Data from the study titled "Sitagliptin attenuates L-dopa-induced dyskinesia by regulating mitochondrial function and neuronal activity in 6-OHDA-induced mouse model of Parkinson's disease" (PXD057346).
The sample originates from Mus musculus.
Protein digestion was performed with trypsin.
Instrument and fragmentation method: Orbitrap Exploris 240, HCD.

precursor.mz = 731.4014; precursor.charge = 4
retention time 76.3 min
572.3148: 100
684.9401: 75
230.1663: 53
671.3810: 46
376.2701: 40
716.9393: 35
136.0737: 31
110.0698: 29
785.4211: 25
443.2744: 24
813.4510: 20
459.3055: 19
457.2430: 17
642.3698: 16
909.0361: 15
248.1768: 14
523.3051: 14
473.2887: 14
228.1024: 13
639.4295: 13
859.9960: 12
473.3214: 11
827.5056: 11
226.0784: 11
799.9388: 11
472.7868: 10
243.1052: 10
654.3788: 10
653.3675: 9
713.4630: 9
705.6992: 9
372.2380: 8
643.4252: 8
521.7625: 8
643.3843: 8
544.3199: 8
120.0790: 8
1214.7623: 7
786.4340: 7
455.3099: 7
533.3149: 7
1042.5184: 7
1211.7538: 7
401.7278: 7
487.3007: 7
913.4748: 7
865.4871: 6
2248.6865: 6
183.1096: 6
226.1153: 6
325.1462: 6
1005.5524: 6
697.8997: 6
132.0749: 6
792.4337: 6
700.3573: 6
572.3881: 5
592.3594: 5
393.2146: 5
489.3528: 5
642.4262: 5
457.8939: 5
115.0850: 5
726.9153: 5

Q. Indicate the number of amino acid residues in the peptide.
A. Residue count: 21.

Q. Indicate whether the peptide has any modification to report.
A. Reportable modification: yes; a TMT 6/10/11-plex tag on the N-terminus, a TMT 6/10/11-plex tag on K14, oxidation on M20 and a TMT 6/10/11-plex tag on K21.

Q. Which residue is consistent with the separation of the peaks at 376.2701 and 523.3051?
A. The spacing of 147.0350 matches methionine (M) with oxidation, whose residue mass is 147.0354.

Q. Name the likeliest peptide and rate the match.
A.
1. [+229.1629]-AAAEVNQEYGLDPK[+229.1629]IASAIM[+15.9949]K[+229.1629], very high, 99%

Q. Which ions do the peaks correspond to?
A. 376.2701 is y1 +K[+229.1629]; 523.3051 is y2 +M[+15.9949]; 865.4871 is y6; 716.9393 is y9²⁺ +PK[+229.1629]I; 1005.5524 is y14²⁺; 372.2380 is b2 +[+229.1629]-AA; 443.2744 is b3 +A; 572.3148 is b4 +E; 671.3810 is b5 +V; 785.4211 is b6 +N; 913.4748 is b7 +Q; 1042.5184 is b8 +E; 459.3055 is y2-CH4SO; 572.3881 is y3-CH4SO; 643.4252 is y4-CH4SO; 684.9401 is y9-CH4SO²⁺; 653.3675 is b5-H2O; 544.3199 is a4; 643.3843 is a5; 639.4295 is internal PK[+229.1629]IA; 136.0737 is immonium Y; 230.1663 is intact tag

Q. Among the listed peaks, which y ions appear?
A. y1, y2, y6, y9 and y14.

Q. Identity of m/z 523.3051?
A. m/z 523.3051 is assigned as y2, that is, the last 2 residues (MK), charge 1+.

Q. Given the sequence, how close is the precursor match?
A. The error is -12.8 ppm, given a calculated m/z of 731.4108.